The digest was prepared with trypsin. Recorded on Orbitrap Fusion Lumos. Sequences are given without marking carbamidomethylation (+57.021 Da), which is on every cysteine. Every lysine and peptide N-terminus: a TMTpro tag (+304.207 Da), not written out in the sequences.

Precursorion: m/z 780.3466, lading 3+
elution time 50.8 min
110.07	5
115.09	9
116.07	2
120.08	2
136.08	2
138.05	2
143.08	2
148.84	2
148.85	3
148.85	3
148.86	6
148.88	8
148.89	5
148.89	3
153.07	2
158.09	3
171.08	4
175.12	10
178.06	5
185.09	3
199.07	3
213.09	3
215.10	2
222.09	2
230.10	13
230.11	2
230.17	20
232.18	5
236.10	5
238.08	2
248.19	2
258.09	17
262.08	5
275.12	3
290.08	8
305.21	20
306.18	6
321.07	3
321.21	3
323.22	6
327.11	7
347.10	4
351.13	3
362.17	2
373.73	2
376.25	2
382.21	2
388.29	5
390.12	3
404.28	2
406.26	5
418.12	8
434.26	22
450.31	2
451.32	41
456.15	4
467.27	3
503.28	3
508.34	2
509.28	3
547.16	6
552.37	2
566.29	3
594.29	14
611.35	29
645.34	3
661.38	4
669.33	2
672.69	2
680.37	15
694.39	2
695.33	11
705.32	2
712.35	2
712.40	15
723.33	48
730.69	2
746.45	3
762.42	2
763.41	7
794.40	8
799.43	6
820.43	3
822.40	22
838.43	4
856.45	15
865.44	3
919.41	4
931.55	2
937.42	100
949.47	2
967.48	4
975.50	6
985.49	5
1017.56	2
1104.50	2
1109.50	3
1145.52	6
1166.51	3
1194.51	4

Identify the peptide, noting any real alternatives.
{"ECEVDPCCEGSTCK": "99%"}

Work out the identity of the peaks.
internal DP-CO 185.09, internal DP 213.09, internal VD 215.10, internal PC-CO 230.10, internal PC 258.09, internal TC 262.08, internal CE 290.08, intact tag 305.21, y2 2+ 306.18, internal CC 321.07, internal CEG 347.10, a1 406.26, internal PCC 418.12, b1 434.26, y1 451.32, internal PCCE 547.16, a2 566.29, b2 594.29, y2 611.35, y3-H2O 694.39, a3 695.33, b3-H2O 705.32, y3 712.40, b3 723.33, a4 794.40, y4 799.43, b4 822.40, y5-H2O 838.43, y5 856.45, b5-H2O 919.41, b5 937.42, y6-H2O 967.48, y6 985.49, y7 1145.52, a7 1166.51, b7 1194.51

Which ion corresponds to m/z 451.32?
m/z 451.32: y1, the last residue (K), charge 1+.

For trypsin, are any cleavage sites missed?
It has none.